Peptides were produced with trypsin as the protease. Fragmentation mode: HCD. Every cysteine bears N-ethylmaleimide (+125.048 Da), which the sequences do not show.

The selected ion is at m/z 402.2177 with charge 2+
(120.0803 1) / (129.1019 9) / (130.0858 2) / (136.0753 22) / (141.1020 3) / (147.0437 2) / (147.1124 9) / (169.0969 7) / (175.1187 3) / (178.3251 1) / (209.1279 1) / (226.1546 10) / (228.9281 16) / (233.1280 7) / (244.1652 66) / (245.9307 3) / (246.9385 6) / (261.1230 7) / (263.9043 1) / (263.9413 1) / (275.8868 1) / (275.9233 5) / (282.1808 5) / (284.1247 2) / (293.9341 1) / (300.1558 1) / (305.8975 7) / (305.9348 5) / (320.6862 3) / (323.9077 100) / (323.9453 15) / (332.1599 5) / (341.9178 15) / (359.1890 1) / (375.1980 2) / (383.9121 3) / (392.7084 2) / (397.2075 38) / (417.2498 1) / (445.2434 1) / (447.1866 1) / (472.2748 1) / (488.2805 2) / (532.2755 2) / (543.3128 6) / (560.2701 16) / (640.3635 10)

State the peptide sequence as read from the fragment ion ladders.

Precursor (2+) at m/z 402.2177: neutral mass 802.421 Da.

In the y series, reading runs from the C-terminus and begins at water plus a proton (19.018):
y1 147.1124: +128.0946 = K
y2 244.1652: +97.0528 = P
y3 359.1890: +115.0238 = D
y4 472.2748: +113.0858 = L/I
y5 543.3128: +71.0380 = A
y6 640.3635: +97.0507 = P
Taking the last y ion from MH+ leaves 163.06 = Y

With a proton (1.007) as the starting point, the b ladder from the N-terminus reads:
b2 261.1230: +260.1157 = maybe L/I + M(+15.99), or P + Y; order not shown
b3 332.1599: +71.0369 = A
b4 445.2434: +113.0835 = L/I
b5 560.2701: +115.0267 = D
What is left from the last b ion to MH+ less water: 225.15 = maybe K + P; order not shown

It matches YPALDPK, which is 802.423 Da by calculation. The steps do not tell L from I, so the letters chosen there are not shown by the ladders.

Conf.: confident
Annotation:
y(1)	147.11
y(2)	244.17
y(3)	359.19
y(4)	472.27
y(5)	543.31
y(6)	640.36
y(6)^2	320.69
b(2)	261.12
b(3)	332.16
b(4)	445.24
b(5)	560.27
y(1)-H2O	129.10
y(1)-NH3	130.09
y(2)-H2O	226.15
a(2)	233.13
a(4)	417.25
a(5)	532.28
internal PAL	282.18
internal ALD	300.16
internal PALD	397.21
imm. Y	136.08